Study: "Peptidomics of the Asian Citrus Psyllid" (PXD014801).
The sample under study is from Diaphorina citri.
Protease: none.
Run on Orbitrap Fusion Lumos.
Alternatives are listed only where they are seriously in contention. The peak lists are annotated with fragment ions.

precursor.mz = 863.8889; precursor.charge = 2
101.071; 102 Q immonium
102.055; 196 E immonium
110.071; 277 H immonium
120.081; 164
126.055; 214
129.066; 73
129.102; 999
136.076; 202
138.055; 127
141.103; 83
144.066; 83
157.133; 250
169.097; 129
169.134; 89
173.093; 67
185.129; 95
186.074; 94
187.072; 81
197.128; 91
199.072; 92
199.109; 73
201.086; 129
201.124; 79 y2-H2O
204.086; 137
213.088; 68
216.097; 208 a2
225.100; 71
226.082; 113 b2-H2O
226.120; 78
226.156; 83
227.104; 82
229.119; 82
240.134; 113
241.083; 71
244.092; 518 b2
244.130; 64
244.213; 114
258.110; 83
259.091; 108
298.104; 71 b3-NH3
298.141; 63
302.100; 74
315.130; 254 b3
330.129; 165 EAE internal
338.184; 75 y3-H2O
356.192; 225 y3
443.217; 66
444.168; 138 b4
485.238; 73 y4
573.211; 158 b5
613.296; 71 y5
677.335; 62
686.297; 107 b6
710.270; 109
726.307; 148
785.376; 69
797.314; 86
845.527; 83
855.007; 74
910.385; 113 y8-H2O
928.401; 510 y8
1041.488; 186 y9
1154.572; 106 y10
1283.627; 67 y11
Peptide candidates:
#1 NEAEELIGEEQEHSL	99%
Theoretical neutral mass: 1725.7693 Da
Error: -3.5 ppm
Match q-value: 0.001
Neutral mass: 1725.763 Da